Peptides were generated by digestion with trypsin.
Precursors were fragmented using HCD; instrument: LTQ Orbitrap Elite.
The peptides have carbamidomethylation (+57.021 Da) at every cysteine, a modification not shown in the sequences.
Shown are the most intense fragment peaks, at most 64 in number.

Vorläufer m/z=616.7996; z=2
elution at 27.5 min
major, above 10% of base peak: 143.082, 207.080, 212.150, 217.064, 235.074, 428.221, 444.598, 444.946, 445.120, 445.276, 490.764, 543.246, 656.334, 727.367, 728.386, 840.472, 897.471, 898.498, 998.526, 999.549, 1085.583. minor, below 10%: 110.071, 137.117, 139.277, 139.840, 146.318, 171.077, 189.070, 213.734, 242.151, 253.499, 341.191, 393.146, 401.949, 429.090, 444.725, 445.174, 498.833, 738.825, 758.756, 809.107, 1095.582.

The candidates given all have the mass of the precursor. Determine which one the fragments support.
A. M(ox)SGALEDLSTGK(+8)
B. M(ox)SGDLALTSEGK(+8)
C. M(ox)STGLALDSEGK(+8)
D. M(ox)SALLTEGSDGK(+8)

C fits best. b and y ions matched to peaks: 3 for A, 5 for B, 10 for C and 3 for D.

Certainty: confident
Explained peaks:
- 137.117: y1-18
- 171.077: b2-64
- 207.080: a2
- 212.150: y2
- 217.064: b2-18
- 235.074: b2
- 242.151: int. GLA
- 341.191: y3
- 393.146: b4
- 428.221: y4
- 490.764: y10-18^2+
- 543.246: y5
- 656.334: y6
- 727.367: y7
- 897.471: y9
- 998.526: y10